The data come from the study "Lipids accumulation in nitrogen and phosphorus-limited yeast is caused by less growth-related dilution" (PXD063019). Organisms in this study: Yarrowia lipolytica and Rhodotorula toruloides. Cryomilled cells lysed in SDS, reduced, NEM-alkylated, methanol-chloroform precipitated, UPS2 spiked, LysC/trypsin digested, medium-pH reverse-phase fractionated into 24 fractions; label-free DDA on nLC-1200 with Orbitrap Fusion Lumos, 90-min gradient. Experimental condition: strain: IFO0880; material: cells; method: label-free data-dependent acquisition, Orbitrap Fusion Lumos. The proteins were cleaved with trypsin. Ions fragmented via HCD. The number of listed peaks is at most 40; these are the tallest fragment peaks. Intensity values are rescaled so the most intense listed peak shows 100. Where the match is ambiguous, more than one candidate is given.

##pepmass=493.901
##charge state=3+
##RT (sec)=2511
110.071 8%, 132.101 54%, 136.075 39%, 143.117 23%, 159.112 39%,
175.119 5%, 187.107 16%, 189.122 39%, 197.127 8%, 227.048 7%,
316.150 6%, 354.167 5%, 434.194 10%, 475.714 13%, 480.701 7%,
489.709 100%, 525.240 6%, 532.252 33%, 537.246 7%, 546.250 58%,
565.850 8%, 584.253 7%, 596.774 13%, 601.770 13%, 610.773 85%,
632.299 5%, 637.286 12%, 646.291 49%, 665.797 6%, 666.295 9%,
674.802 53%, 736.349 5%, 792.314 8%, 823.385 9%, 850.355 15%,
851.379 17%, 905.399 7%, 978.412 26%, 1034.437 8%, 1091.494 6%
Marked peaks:
ion	m/z
y1 +L	132.101
y2 +G	189.122
b2 +SV	187.107
b3 +E	316.150
b5 +MH	584.253
b7 +HE	850.355
b8 +Q	978.412
b8(2+)	489.709
b9 +L	1091.494
b9(2+)	546.250
b10(2+) +E	610.773
b11(2+) +A	646.291
b12(2+) +G	674.802
b8-18(2+)	480.701
b9-18(2+)	537.246
b10-18(2+)	601.770
b11-18(2+)	637.286
b12-18(2+)	665.797
b12-17(2+)	666.295
a2	159.112
H immonium	110.071
Best match: SVEMHHEQLEAGL
Certainty: firm
Modifications: none | Chemical formula: C62H98N18O22S | Calculated mass: 1478.6824 Da | Residues the ladder does not order: S1-V2, M4-H5, H6-E7